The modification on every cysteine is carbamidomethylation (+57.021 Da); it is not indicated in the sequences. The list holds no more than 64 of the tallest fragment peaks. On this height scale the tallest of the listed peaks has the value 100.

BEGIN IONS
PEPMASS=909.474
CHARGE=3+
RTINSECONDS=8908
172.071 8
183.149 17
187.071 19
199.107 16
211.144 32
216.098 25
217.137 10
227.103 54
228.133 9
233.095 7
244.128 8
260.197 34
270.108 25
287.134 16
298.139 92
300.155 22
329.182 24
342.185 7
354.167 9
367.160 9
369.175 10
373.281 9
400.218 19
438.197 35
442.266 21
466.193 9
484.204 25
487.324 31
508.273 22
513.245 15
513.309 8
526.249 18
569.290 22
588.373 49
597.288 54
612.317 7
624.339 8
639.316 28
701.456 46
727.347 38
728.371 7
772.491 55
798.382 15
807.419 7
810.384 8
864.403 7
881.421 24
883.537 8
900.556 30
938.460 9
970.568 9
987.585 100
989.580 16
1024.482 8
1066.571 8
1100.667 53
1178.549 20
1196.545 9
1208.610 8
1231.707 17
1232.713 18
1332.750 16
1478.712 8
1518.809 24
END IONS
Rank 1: ADLPEAPLMGNVDATMLSQALTNLIK
Chance of being right: 0.99
Competing matches: nothing close
Molecular formula: C118H200N30O39S2; Monoisotopic mass: 2725.4030 Da; Protein match: histidine kinase (ntrY, Q5LRN9); Organism: Ruegeria pomeroyi; Precursor neutral mass: 2725.400 Da
Peak labels: 987.59 y9; 298.14 int. PEA; 772.49 y7; 597.29 b6; 227.10 int. PE; 1100.67 y10; 588.37 y5; 701.46 y6; 260.20 y2; 211.14 int. LP; 487.32 y4; 900.56 y8; 639.32 int. PEAPLM; 216.10 int. SQ; 329.18 int. LSQ; 1518.81 y14; 569.29 a6; 300.16 b3; 508.27 int. PEAPL; 442.27 y8-NH3++; 400.22 int. LSQA; 187.07 b2; 1232.71 y11 isotope; 526.25 b5; 1231.71 y11; 183.15 int. LP-CO; 199.11 int. PE-CO; 1332.75 y12; 287.13 int. SQA; 513.25 int. PLMGN; 228.13 int. NL; 373.28 y3; 938.46 b9; 970.57 y9-NH3; 1208.61 b12; 172.07 int. GN; 807.42 b8; 612.32 int. PLMGNV; 342.19 int. PLM; 233.10 int. TM

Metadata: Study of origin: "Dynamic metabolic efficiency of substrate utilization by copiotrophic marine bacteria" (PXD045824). Species in the dataset: Alteromonas macleodii and Ruegeria pomeroyi DSS-3. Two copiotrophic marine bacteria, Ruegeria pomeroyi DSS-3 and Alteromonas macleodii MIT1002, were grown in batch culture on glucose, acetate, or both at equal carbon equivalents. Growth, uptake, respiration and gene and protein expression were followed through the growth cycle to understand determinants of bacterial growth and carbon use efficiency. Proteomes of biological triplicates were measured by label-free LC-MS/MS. Cleaved with trypsin. Data acquired on Orbitrap Fusion.